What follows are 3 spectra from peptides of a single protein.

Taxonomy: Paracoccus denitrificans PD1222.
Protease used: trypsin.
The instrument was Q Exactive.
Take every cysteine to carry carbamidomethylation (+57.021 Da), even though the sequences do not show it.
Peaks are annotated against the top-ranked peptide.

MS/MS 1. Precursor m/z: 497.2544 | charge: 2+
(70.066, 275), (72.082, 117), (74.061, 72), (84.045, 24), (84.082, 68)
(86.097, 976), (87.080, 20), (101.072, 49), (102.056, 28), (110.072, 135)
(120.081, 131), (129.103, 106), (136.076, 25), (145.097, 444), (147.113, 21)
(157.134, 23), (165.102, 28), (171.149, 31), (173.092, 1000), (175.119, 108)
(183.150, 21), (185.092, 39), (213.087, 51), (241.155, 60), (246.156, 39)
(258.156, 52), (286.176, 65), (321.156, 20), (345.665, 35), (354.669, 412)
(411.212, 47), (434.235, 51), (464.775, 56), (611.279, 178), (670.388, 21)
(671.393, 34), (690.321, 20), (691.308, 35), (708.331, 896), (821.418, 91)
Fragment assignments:
70.066 imm. P
74.061 a1
86.097 imm. L/I
136.076 imm. Y
145.097 a2
173.092 b2
175.119 y1
185.092 PD-CO internal
213.087 PD internal
286.176 b3
321.156 y2-NH3
345.665 y6-H2O 2+
354.669 y6 2+
411.212 y7 2+
611.279 y5
690.321 y6-H2O
691.308 y6-NH3
708.331 y6
821.418 y7
Likeliest peptide: TALPDGTYR - secure, 99%

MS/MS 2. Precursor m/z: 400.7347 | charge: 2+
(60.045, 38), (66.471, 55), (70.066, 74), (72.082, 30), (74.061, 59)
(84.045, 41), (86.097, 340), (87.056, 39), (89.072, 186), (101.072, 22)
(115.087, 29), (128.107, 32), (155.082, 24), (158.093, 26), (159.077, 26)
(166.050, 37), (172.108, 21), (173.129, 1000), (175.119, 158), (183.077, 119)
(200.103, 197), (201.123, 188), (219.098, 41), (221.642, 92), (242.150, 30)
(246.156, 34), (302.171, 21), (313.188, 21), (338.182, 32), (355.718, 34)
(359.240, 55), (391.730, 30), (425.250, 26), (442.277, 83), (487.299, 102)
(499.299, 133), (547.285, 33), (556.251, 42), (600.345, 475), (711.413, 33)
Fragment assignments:
60.045 a1
70.066 imm. P
74.061 imm. T
86.097 imm. L/I
155.082 GP internal
158.093 y1-NH3
159.077 TG internal
173.129 a2
175.119 y1
201.123 b2
221.642 y4 2+
302.171 b3
391.730 precursor-H2O 2+
425.250 y4-NH3
442.277 y4
499.299 y5
600.345 y6
Likeliest peptide: SITGPGLR - secure, 98%

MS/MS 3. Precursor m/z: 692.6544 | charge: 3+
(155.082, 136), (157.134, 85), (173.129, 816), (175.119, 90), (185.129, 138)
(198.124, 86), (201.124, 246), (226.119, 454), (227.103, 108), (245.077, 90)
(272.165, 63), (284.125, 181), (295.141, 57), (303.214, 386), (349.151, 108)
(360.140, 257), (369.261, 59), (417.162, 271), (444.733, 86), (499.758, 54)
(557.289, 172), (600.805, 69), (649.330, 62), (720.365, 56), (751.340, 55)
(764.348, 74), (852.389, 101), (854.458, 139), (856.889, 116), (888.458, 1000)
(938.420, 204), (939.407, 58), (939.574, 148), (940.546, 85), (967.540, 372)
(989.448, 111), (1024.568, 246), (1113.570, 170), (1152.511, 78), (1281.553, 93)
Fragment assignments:
173.129 a2
175.119 y1
201.124 b2
303.214 y2
349.151 YGQ internal
751.340 y6
764.348 y12 2+
852.389 y7
856.889 y14 2+
938.420 y15 2+
989.448 y8
1152.511 y9
1281.553 y10
Likeliest peptide: TVYGQFVEYHTSMDDKR - secure, 99%
Probable second peptide in the scan: IVRPEQMIGPED [z=2] - y3 360.140, b3 369.261, y4 417.162, b7 854.458, b8 967.540, b9 1024.568

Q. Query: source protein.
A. DUF4910 domain-containing protein (Pden_0089, A1AY62).

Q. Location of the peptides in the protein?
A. SITGPGLR (17-24), TALPDGTYR (132-140), TVYGQFVEYHTSMDDKR (310-326).

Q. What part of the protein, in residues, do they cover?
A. Of 443 residues, they cover 34 (8%).